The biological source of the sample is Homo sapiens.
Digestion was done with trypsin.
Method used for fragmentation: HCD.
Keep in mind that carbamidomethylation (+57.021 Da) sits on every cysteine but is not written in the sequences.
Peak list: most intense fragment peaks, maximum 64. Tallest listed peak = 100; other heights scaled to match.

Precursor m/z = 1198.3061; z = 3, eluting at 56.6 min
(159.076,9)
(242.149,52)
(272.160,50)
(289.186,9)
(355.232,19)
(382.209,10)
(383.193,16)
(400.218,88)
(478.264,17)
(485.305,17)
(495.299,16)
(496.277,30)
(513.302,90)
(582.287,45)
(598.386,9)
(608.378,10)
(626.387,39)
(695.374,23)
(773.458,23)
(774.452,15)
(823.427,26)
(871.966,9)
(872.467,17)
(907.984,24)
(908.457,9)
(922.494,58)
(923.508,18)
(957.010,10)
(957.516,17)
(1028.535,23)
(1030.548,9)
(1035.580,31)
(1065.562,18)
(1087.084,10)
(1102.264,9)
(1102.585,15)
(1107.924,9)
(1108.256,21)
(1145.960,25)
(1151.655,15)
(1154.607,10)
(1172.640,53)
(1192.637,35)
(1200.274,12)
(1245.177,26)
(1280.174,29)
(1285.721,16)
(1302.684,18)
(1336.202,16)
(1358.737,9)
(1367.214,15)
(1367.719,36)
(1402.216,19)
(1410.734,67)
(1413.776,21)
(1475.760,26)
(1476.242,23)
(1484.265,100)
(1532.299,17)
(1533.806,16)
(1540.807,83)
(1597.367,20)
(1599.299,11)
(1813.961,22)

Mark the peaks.
b2 = 159.076; internal LQ = 242.149; b3 = 272.160; internal LQI = 355.232; b4-H2O = 382.209; b4-NH3 = 383.193; b4 = 400.218; a5 = 485.305; b5-H2O = 495.299; b5-NH3 = 496.277; b5 = 513.302; y6 = 582.287; b6-H2O = 608.378; b6 = 626.387; y7 = 695.374; b7 = 773.458; y8 = 823.427; y17++ = 871.966; y17++ 13C = 872.467; y9 = 922.494; y19++ = 957.010; y19++ 13C = 957.516; y20++ = 1030.548; y10 = 1035.580; y21++ = 1087.084; y31+++ = 1107.924; y31+++ 13C = 1108.256; b22++ = 1154.607; y11 = 1172.640; parent-NH3+++ = 1192.637; y24++ = 1245.177; y12 = 1285.721; y25++ = 1302.684; b25++ = 1336.202; y26++ = 1367.214; y26++ 13C = 1367.719; y27-NH3++ = 1402.216; y27++ = 1410.734; y14 = 1413.776; y28-NH3++ = 1475.760; y28++ = 1484.265; y29-NH3++ = 1532.299; b14 = 1533.806; y29++ = 1540.807; y30++ = 1597.367; y18 = 1813.961

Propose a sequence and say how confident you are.
SALQILFSEDSTKLFVASNQGALHIVQLSGGSFK, confident, 99%